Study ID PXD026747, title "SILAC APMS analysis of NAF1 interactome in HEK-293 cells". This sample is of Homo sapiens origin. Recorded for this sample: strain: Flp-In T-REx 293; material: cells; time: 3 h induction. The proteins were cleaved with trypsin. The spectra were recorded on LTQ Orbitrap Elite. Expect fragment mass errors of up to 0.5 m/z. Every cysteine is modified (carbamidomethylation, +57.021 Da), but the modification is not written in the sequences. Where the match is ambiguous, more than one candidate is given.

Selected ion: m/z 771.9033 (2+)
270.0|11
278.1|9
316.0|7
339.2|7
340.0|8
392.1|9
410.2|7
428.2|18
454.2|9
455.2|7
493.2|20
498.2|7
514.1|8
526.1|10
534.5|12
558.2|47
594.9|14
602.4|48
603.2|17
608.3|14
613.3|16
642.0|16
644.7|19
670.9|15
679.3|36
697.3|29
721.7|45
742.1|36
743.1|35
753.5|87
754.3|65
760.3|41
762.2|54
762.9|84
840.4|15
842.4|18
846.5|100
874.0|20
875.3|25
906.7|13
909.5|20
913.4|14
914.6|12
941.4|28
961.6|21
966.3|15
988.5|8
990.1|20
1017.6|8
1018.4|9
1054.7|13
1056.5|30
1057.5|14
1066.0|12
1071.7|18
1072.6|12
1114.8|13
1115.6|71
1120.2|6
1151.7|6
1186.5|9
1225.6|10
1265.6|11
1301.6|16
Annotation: 278.1 y2, 339.2 b3-H2O, 340.0 b3-NH3, 392.1 y3, 410.2 b4-H2O, 428.2 b4, 558.2 y10^2+, 602.4 y5, 603.2 y5 isotope, 679.3 b7-H2O, 697.3 b7, 762.9 parent-H2O^2+, 846.5 y7, 913.4 a9, 941.4 b9, 961.6 y8, 1018.4 y9, 1115.6 y10, 1151.7 b11, 1186.5 y11, 1265.6 b12, 1301.6 y12
Proposed sequence: QIDAPGDPFPLNPR[Label:13C(6)]
ID confidence: almost certain, 99%
PTMs: a heavy SILAC label on R14
Bonds covered: 9 of 13
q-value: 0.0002
From protein: Pre-rRNA-processing protein TSR1 homolog (TSR1, Q2NL82)
Taxon: Homo sapiens
Order taken from the database: Q1-I2, P8-F9, P10-L11, P13-R14